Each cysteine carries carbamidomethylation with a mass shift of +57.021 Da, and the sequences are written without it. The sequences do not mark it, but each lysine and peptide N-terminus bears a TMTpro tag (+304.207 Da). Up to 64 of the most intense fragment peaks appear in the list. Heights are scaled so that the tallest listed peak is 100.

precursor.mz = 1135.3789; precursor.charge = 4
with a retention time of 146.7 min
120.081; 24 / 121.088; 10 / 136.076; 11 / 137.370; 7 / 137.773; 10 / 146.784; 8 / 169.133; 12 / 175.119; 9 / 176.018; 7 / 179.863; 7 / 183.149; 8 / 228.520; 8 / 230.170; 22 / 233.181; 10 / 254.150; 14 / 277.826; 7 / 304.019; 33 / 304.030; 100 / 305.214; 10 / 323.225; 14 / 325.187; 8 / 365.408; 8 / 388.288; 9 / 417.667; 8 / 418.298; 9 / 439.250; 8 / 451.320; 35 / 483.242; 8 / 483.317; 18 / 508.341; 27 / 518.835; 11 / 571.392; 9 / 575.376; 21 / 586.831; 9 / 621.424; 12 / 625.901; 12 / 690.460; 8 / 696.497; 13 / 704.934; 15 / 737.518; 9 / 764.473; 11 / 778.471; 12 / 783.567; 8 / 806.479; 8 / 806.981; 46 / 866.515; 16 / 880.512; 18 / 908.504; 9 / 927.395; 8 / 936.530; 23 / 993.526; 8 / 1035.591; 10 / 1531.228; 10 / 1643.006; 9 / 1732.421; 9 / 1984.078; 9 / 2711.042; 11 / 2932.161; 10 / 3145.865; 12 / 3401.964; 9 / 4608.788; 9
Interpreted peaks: y1 = 451.320 | y2 = 508.341 | y3 = 621.424 | y6 = 936.530 | y7 = 1035.591 | y8²⁺ = 586.831 | y16 = 1984.078 | b1 = 737.518 | b3²⁺ = 483.317 | b4²⁺ = 518.835 | b5²⁺ = 575.376 | b6²⁺ = 625.901 | b8²⁺ = 704.934 | b9²⁺ = 778.471 | b10²⁺ = 806.981 | b11²⁺ = 880.512 | internal PVG = 254.150 | internal PVGA = 325.187 | immonium F = 120.081 | tag ion = 305.214
First choice: KLDALTTGFGFPVGAATLADEVGIDVAQHVAEDLGK
Conf.: 90%
Formula: C186[13C]21H332N44[15N]6O62; Calculated mass: 4537.4890 Da; Share of listed intensity explained: 40%; Bond coverage: 16 of 35; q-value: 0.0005; Source protein: Trifunctional enzyme subunit alpha, mitochondrial (Hadha, Q64428); Species: Rattus norvegicus; Stretches of unproven order: L2-D3, T7-G8, P12-D20, E21-Q28, A31-D33

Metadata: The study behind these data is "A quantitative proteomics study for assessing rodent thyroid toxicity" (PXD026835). This sample is of Rattus norvegicus origin. The peptides result from digestion with trypsin. Spectra from Q Exactive HF, fragmentation method HCD.